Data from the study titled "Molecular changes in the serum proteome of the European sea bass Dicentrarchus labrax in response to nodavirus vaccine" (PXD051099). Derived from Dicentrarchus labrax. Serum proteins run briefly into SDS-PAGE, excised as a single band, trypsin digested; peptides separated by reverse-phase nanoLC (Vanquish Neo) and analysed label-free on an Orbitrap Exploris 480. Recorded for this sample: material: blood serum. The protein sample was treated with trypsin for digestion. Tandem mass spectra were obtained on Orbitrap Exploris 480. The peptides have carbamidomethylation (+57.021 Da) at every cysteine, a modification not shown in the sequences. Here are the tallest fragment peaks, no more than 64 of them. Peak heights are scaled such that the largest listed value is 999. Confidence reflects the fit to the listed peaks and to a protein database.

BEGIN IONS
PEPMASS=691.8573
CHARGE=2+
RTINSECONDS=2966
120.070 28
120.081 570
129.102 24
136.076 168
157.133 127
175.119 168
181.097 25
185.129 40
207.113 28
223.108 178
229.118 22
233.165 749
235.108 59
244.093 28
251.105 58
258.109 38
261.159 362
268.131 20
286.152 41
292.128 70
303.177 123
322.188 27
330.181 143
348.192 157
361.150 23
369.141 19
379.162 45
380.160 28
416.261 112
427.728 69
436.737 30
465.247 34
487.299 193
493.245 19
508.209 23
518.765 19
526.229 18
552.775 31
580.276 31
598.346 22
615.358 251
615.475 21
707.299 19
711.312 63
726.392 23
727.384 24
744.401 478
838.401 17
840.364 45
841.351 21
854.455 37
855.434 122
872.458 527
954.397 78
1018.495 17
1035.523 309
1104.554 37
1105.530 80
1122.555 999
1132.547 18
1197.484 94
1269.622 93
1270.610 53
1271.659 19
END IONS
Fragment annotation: {"y1 +R": 175.12, "y2 +Q": 303.18, "y3 +L": 416.26, "y4 +A": 487.30, "y5 +Q": 615.36, "y6 +E": 744.40, "y7 +Q": 872.46, "y7²⁺": 436.74, "y8 +Y": 1035.52, "y9 +S": 1122.56, "y10 +F": 1269.62, "b2 +LF": 261.16, "b3 +S": 348.19, "y2-NH3": 286.15, "y6-H2O": 726.39, "y7-H2O": 854.46, "y7-NH3": 855.43, "y7-H2O²⁺": 427.73, "y8-NH3": 1018.50, "y9-H2O": 1104.55, "y9-NH3": 1105.53, "y9-H2O²⁺": 552.78, "b3-H2O": 330.18, "b4-H2O": 493.25, "a2": 233.17, "int FS-CO": 207.11, "int SY-CO": 223.11, "int FS": 235.11, "int SY": 251.11, "int QE": 258.11, "int YQ": 292.13, "int SYQ-H2O": 361.15, "int SYQ": 379.16, "int FSYQ": 526.23, "immonium F": 120.08, "immonium Y": 136.08}
Top candidate: LFSYQEQALQR - 99%
PTMs: none
Precursor error: +0.7 ppm
Share of listed intensity explained: 87%
Backbone bonds with an ion: 10 of 10
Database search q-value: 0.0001
Residues whose order the peaks leave open: none
Apparently also in the isolation window: ALDQNEMEEFR [z=2] - b2 185.13, y2 322.19, y4 580.28, y5 711.31, y7 954.40, y9 1197.48